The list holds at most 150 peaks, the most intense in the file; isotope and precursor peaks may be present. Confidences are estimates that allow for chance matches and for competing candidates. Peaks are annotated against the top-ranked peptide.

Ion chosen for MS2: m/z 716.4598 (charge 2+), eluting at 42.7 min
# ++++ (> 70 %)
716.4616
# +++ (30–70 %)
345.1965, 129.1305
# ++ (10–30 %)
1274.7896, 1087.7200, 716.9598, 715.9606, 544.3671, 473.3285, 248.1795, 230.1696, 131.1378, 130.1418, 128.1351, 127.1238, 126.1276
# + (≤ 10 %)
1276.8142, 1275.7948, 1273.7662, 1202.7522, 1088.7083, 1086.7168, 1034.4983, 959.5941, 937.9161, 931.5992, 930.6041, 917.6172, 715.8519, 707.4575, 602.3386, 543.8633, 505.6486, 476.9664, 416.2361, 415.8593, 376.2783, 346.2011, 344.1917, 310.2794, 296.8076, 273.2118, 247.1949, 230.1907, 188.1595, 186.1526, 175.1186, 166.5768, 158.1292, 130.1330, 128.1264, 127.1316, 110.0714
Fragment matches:
376.2783  y1 +K[+229.1629]
473.3285  y2 +P
917.6172  y4 +SK[+229.1629]
1087.7200  y6 +AV
544.3671  y6^2+
345.1965  b1 +[+229.1629]-N[+0.9840]
416.2361  b2 +A
602.3386  b4 +VS
959.5941  b5 +K[+229.1629]
931.5992  a5
707.4575  p-H2O^2+
716.4616  p^2+
230.1696  cleaved tag
126.1276  reporter ion
127.1238  reporter ion
127.1316  reporter ion
128.1264  reporter ion
128.1351  reporter ion
129.1305  reporter ion
130.1330  reporter ion
130.1418  reporter ion
131.1378  reporter ion
346.2011  b1 M+1
716.9598  p^2+ M+1
First choice: [+229.1629]-N[+0.9840]AVSK[+229.1629]PK[+229.1629]
Match probability: 0.99
Lower-ranked matches: none found
Elemental formula: C56[13C]12H117N12[15N]3O17
Monoisotopic mass: 1430.9066 Da
Error: -1.0 ppm
Share of listed intensity explained: 79%
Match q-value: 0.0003
Measured neutral mass: 1430.905 Da

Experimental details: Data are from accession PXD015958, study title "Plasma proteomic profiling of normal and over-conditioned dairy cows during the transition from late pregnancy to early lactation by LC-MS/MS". Sample organism: Bos taurus. Sample details: strain: Holstein; material: blood plasma. Protease for the digest: trypsin. Data were collected on Q Exactive Plus.